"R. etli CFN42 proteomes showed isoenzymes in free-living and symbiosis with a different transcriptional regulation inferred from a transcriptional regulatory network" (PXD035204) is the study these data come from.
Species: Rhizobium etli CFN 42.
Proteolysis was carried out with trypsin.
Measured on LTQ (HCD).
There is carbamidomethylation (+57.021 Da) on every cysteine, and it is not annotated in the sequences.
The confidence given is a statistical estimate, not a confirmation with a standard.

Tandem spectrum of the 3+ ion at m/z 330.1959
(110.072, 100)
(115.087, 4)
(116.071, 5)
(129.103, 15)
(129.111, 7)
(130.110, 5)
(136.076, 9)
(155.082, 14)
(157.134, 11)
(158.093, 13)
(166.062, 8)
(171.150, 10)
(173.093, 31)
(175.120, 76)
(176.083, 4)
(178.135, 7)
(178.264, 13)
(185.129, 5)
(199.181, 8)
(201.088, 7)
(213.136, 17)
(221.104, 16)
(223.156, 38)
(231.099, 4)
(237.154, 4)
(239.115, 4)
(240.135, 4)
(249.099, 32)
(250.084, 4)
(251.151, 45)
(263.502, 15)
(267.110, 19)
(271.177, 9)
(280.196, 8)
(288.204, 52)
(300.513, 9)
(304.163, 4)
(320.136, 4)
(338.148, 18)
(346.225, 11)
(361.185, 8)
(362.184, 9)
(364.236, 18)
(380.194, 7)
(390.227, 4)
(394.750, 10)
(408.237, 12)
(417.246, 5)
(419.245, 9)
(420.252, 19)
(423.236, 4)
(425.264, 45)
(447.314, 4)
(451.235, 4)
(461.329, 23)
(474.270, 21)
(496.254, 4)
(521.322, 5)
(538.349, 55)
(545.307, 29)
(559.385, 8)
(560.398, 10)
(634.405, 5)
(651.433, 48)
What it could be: {"AEHLIHLR": 0.60, "AEHLLHLR": 0.40}
Observed mass: 987.566 Da
What each peak is (top candidate): 110.072 is H immonium, 158.093 is y1-NH3, 173.093 is a2, 175.120 is y1, 201.088 is b2, 213.136 is y3(2+), 223.156 is int HL-CO, 239.115 is int EH-CO, 249.099 is int EH-H2O, 251.151 is int HL, 263.502 is y6(3+), 267.110 is int EH, 271.177 is y2-NH3, 288.204 is y2, 320.136 is b3-H2O, 338.148 is b3, 362.184 is int EHL-H2O, 364.236 is int HLI, 380.194 is int EHL, 394.750 is y6(2+), 408.237 is y3-NH3, 423.236 is a4, 425.264 is y3, 451.235 is b4, 521.322 is y4-NH3, 538.349 is y4, 634.405 is y5-NH3, 651.433 is y5